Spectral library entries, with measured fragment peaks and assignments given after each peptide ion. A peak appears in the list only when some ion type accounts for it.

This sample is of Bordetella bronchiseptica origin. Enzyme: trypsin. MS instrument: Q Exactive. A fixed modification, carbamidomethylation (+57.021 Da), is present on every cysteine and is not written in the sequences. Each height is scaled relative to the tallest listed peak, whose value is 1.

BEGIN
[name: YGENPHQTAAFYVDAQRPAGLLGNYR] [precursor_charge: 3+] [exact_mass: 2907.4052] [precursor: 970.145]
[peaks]
[101.071,0.10] <immonium Q>
[102.055,0.13] <immonium E>
[110.072,0.64] <immonium H>
[120.081,0.22] <immonium F>
[136.076,0.74] <immonium Y>
[175.119,0.53] <y1>
[207.124,0.26] <PH-CO internal>
[221.092,0.31] <b2>
[235.119,1.00] <PH internal>
[244.092,0.11] <EN internal>
[266.125,0.17] <HQ internal>
[301.115,0.19] <GEN internal>
[350.134,0.35] <b3>
[363.178,0.20] <PHQ internal>
[464.174,0.32] <b4>
[658.365,0.85] <y12^2>
[670.290,0.17] <a6>
[681.262,0.21] <b6-NH3>
[698.288,0.26] <b6>
[809.326,0.11] <b7-NH3>
[826.349,0.24] <b7>
[846.948,0.11] <y15^2>
[927.394,0.10] <b8>
[955.994,0.19] <y17^2>
[960.526,0.48] <y9>
[964.467,0.14] <precursor-NH3^3>
[991.517,0.29] <y18^2>
[1042.041,0.79] <y19^2>
[1069.482,0.11] <b10>
[1097.561,0.20] <y20-NH3^2>
[1106.069,0.72] <y20^2>
[1174.601,0.29] <y21^2>
[1223.130,0.40] <y22^2>
END
Confidence: 99%

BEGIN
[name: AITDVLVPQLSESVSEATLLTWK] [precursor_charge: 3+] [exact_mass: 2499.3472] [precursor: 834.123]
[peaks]
[147.113,0.23] <y1>
[157.134,0.72] <a2>
[159.092,0.17] <immonium W>
[185.129,0.47] <b2>
[189.087,0.11] <TD-CO internal>
[198.124,0.16] <PQ-CO internal>
[213.160,0.17] <VL internal>
[215.139,0.12] <IT internal>
[217.082,0.32] <TD internal>
[226.119,1.00] <PQ internal>
[286.176,0.12] <b3>
[316.150,0.44] <TDV internal>
[328.186,0.12] <DVL internal>
[333.192,0.37] <y2>
[339.203,0.45] <PQL internal>
[387.187,0.22] <VSEA internal>
[401.201,0.29] <b4>
[426.234,0.16] <PQLS internal>
[429.233,0.23] <ITDV internal>
[434.240,0.49] <y3>
[472.277,0.17] <a5>
[482.258,0.14] <b5-H2O>
[500.270,0.59] <b5>
[547.324,0.26] <y4>
[555.276,0.14] <PQLSE internal>
[613.356,0.35] <b6>
[660.410,0.14] <y5>
[712.424,0.21] <b7>
[761.455,0.19] <y6>
[832.493,0.21] <y7>
[961.539,0.12] <y8>
[1048.567,0.46] <y9>
[1234.668,0.15] <y11>
[1450.742,0.12] <y13>
END
Confidence: 99%

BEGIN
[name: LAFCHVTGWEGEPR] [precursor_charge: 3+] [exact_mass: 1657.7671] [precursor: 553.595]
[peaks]
[102.055,0.16] <immonium E>
[110.072,0.70] <immonium H>
[112.087,0.10] <immonium R-NH3>
[120.081,0.68] <immonium F>
[133.043,0.12] <immonium C(cam)>
[157.133,0.63] <a2>
[159.092,0.30] <immonium W>
[175.118,0.60] <y1>
[185.128,0.20] <b2>
[209.139,0.19] <HV-CO internal>
[216.112,0.10] <GW-CO internal>
[237.134,0.19] <HV internal>
[244.108,0.11] <GW internal>
[255.144,0.28] <y2-NH3>
[272.171,1.00] <y2>
[298.098,0.18] <CH internal>
[445.165,0.20] <FCH internal>
[458.237,0.44] <y4>
[587.277,0.27] <y5>
[830.375,0.24] <y7>
[931.421,0.36] <y8>
[1030.500,0.26] <y9>
END
Confidence: 99%

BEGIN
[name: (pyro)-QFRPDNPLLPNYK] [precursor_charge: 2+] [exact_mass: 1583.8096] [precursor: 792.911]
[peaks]
[101.071,0.06] <immonium Q>
[120.081,0.15] <immonium F>
[129.102,0.38] <y1-H2O>
[130.086,0.19] <y1-NH3>
[136.076,0.44] <immonium Y>
[147.113,0.28] <y1>
[183.149,0.07] <PL-CO internal>
[184.108,0.07] <NP-CO internal>
[211.144,0.06] <PL internal>
[212.103,0.61] <NP internal>
[292.164,0.07] <y2-H2O>
[310.176,0.44] <y2>
[327.130,0.07] <PDN internal>
[375.166,0.23] <PNY internal>
[407.192,0.12] <y3-NH3>
[415.208,0.11] <b3>
[419.695,0.07] <b7^2>
[424.219,0.14] <y3>
[503.259,0.06] <y4-H2O>
[504.245,0.22] <y4-NH3>
[521.271,1.00] <y4>
[627.288,0.51] <b5>
[634.355,0.10] <y5>
[741.329,0.56] <b6>
[923.471,0.18] <a8>
[951.467,0.37] <b8>
[1036.556,0.62] <a9>
[1064.551,0.85] <b9>
[1247.651,0.05] <a11>
[1275.646,0.15] <b11>
END
Confidence: 99%